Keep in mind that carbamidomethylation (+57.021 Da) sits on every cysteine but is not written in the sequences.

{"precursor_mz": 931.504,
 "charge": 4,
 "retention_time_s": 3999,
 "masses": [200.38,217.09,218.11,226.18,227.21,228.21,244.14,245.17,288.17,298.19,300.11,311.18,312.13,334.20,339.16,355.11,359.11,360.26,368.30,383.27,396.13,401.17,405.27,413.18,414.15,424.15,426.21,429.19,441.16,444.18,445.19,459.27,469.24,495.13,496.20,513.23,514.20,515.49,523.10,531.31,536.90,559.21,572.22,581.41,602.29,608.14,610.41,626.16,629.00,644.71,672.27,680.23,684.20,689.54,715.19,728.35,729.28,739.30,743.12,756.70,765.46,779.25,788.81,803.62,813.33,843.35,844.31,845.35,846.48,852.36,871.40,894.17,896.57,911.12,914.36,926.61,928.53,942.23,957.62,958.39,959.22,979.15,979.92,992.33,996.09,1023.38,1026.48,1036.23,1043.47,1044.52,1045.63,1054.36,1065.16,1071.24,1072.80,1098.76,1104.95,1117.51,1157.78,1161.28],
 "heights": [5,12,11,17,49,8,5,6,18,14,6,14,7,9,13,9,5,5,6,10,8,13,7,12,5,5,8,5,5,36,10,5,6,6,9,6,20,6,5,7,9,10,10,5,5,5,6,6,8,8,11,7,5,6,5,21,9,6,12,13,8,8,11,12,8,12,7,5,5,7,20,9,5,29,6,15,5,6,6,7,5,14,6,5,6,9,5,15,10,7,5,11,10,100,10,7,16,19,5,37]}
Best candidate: IIADTPGAIGYLAFSYLTDDK[Butyryl]VTALSIDGVKPEAK
Confidence in the match: favoured, 75%
Identified fragments: {"218.11": "y2", "444.18": "y4", "572.22": "y5", "728.35": "y7", "843.35": "y8", "1043.47": "y10", "928.53": "y17++", "979.15": "y18++", "1117.51": "y20++", "227.21": "b2", "298.19": "b3", "413.18": "b4", "514.20": "b5", "739.30": "b8", "852.36": "b9", "426.21": "y4-H2O", "496.20": "b5-H2O", "445.19": "y4 13C", "729.28": "y7 13C", "844.31": "y8 13C"}

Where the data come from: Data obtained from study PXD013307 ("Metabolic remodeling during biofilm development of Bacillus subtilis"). The sample was taken from Bacillus subtilis subsp. subtilis NCIB 3610 = ATCC 6051 = DSM 10. Recorded for this sample: strain: NCIB 3610; material: pellicle biofilm cells; time: 28 h. Proteins were proteolysed with trypsin. Frag. method: HCD. Fragment tolerance: 0.5 m/z.